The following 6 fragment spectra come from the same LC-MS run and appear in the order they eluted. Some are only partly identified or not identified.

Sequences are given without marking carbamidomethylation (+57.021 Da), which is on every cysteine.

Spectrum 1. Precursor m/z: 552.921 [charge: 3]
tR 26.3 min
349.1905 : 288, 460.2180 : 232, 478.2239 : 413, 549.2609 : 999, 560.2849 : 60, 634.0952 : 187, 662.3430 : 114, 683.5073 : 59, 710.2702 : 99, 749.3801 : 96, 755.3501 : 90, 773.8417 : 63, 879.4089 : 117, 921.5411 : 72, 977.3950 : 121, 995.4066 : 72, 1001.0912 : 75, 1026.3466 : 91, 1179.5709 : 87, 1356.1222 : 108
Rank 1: GDS[Phospho]LKEPTSIAESSR
ID confidence: probable, 85%
Also possible: other (outside chance, 15%)
Ions assigned: y_4 at 478.22 | y_5 at 549.26 | y_6 at 662.34 | y_7 at 749.38 | b_6 at 710.27 | b_9 at 995.41 | y_4-H2O at 460.22 | b_9-H2O at 977.40

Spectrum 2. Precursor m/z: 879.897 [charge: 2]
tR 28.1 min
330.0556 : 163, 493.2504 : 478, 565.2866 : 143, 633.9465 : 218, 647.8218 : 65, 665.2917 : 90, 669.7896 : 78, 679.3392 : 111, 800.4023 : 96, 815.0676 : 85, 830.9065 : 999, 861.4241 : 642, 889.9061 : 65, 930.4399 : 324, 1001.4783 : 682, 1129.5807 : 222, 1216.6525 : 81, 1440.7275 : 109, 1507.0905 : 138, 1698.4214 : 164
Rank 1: AMTVEKAS[Phospho]PVGDGNFR
ID confidence: probable, 90%
Ions assigned: y_4 at 493.25 | y_6 at 665.29 | y_8 at 861.42 | y_9-H3PO4 at 930.44 | y_10-H3PO4 at 1001.48 | y_11-H3PO4 at 1129.58 | y_11-H3PO4++ at 565.29 | y_12-H2O++ at 669.79 | y_13-H3PO4++ at 679.34 | b_8-H3PO4 at 800.40 | p-H3PO4++ at 830.91

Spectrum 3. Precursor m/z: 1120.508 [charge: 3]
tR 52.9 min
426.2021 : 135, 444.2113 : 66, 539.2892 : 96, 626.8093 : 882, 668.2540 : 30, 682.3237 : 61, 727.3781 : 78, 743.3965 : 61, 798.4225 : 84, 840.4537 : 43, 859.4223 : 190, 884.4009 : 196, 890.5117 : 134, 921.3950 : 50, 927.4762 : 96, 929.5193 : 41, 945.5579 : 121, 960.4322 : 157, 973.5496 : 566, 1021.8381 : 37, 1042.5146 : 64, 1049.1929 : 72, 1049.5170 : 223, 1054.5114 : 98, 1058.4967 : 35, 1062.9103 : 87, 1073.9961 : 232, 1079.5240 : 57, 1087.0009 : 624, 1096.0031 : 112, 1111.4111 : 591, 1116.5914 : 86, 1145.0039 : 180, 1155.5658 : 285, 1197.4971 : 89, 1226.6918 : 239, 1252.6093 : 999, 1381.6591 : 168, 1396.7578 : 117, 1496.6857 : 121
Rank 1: T[Phospho]PPRDLPTIPGVTS[Phospho]PSSDEPPMEASQSHLR
ID confidence: favoured, 70%
Also possible: TPPRDLPT[Phospho]IPGVTS[Phospho]PSSDEPPMEASQSHLR (outside chance, 10%); T[Phospho]PPRDLPTIPGVT[Phospho]SPSSDEPPMEASQSHLR (outside chance, 10%); other (outside chance, 10%)
Too few site-determining ions to place the modification firmly.
Ions assigned under the best match: y_6 at 727.38 | y_7 at 798.42 | y_8 at 927.48 | y_9 at 1058.50 | y_10 at 1155.57 | y_11 at 1252.61 | y_11++ at 626.81 | y_12 at 1381.66 | y_13 at 1496.69 | y_16++ at 884.40 | y_21++ at 1145.00 | y_12-H2O++ at 682.32 | y_21-H3PO4++ at 1096.00 | b_9-H3PO4 at 973.55 | b_9-NH3 at 1054.51 | b_12-H3PO4 at 1226.69

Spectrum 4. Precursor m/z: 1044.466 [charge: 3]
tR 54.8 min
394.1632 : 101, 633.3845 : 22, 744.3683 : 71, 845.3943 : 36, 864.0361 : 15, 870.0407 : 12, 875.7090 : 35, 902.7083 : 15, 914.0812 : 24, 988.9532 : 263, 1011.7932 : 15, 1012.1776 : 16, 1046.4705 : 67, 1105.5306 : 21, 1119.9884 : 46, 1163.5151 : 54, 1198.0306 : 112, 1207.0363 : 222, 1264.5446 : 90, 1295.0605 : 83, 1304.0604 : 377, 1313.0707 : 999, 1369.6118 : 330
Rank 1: S[Phospho]LILPDSSFDGTESDRPEGAEYINPGER
ID confidence: probable, 90%
Ions assigned: y_10 at 1105.53 | y_13++ at 744.37 | y_15++ at 845.39 | y_18++ at 988.95 | y_19++ at 1046.47 | y_20++ at 1119.99 | y_21++ at 1163.52 | y_22++ at 1207.04 | y_23++ at 1264.54 | y_24++ at 1313.07 | y_25++ at 1369.61 | y_22-H2O++ at 1198.03 | y_24-H2O++ at 1304.06

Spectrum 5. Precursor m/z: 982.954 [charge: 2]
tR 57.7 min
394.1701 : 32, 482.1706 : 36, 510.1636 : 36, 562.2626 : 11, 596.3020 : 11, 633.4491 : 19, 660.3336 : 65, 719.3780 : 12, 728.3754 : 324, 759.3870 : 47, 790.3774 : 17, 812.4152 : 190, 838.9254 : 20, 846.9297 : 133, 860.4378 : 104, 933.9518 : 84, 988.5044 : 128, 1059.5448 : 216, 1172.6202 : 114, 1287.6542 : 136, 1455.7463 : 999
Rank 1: SSS[Phospho]PAPADIAQTVQEDLR
ID confidence: probable, 90%
Ions assigned: y_5 at 660.33 | y_6 at 759.39 | y_7 at 860.44 | y_8 at 988.50 | y_9 at 1059.54 | y_10 at 1172.62 | y_11 at 1287.65 | y_13 at 1455.75 | y_13++ at 728.38 | y_15++ at 812.42 | b_5 at 510.16 | y_13-H2O++ at 719.38 | y_16-H3PO4++ at 846.93 | p-H3PO4++ at 933.95 | PADIAQ internal at 596.30

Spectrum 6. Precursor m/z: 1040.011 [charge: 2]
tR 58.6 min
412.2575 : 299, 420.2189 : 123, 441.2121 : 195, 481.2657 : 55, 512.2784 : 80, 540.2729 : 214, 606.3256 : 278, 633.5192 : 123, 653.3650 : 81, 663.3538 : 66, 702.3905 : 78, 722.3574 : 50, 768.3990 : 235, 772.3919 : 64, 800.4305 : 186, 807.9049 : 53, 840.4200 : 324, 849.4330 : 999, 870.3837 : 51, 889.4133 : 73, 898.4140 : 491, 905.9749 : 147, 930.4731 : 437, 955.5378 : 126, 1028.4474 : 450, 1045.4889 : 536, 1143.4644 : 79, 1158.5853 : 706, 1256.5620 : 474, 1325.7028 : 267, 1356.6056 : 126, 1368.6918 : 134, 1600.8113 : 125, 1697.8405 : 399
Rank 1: GLLPGGTQVLDGTSGFS[Phospho]PAPK
ID confidence: favoured, 75%
Also possible: GLLPGGTQVLDGTS[Phospho]GFSPAPK (outside chance, 10%)
Too few site-determining ions to place the modification firmly.
Ions assigned under the best match: y_4 at 412.26 | y_8 at 870.38 | y_10 at 1028.45 | y_11 at 1143.46 | y_12 at 1256.56 | y_18++ at 898.41 | y_8-H3PO4 at 772.39 | y_10-H3PO4 at 930.47 | y_11-H3PO4 at 1045.49 | y_12-H3PO4 at 1158.59 | y_17-H3PO4 at 1600.81 | y_18-H3PO4 at 1697.84 | y_18-H3PO4++ at 849.43 | y_18-H2O++ at 889.41 | y_19-H3PO4++ at 905.97 | PGGTQ internal at 441.21

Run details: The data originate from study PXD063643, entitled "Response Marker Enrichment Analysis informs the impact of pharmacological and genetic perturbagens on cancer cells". The origin of the sample is Homo sapiens. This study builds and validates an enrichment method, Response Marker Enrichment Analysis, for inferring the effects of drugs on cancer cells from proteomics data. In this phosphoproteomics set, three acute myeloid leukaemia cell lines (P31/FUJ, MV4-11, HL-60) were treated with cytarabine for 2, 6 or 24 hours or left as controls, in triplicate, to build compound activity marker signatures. Experimental condition: strain: MV4-11; material: acute myeloid leukaemia cell line cells; health: acute myeloid leukaemia; extract: phosphopeptide enrichment (TiO2). Cleaved with trypsin. Data were collected on Q Exactive.